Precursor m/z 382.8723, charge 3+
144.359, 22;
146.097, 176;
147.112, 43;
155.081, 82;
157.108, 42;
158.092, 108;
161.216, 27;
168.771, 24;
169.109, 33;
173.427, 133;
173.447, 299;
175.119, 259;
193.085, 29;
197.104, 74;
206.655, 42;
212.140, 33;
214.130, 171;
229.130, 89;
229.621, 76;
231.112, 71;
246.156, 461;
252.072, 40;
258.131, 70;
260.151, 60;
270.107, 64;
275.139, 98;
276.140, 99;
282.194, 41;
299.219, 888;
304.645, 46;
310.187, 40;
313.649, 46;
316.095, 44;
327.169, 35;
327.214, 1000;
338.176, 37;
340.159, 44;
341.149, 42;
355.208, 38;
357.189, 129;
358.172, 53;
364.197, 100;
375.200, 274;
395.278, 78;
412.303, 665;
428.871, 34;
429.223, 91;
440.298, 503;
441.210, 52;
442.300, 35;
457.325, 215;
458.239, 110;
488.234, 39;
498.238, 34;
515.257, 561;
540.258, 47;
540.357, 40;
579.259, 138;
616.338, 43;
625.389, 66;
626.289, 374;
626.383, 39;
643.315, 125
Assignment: RGLIQGM[+15.9949]EAR, 99%
Chemical formula: C46H83N17O15S
Intensity explained: 65%
Source protein: Elongation factor G (fusA, Q18CF4)
Taxon: Clostridioides difficile
Order taken from the database: R1-G2, G6-M7
Explained peaks: 327.214 [b3], 299.219 [a3], 412.303 [a4], 515.257 [y5-CH4SO], 440.298 [b4], 246.156 [y2], 375.200 [y3], 175.119 [y1], 214.130 [b2], 579.259 [y5], 357.189 [y3-H2O], 643.315 [y6-CH4SO], 458.239 [y8-H2O++], 158.092 [y1-NH3], 229.130 [y2-NH3], 197.104 [b2-NH3], 358.172 [y3-NH3], 157.108 [y1-H2O], 310.187 [b3-NH3], 212.140 [b4-NH3++]

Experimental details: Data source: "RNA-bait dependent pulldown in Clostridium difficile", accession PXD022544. Species of origin: Clostridioides difficile 630. Recorded for this sample: strain: 630; material: cell lysate; extract: RNA-bait pull-down eluate (streptavidin beads). The sample was digested using trypsin. Peptides were fragmented with HCD and the spectra were recorded on Orbitrap Fusion.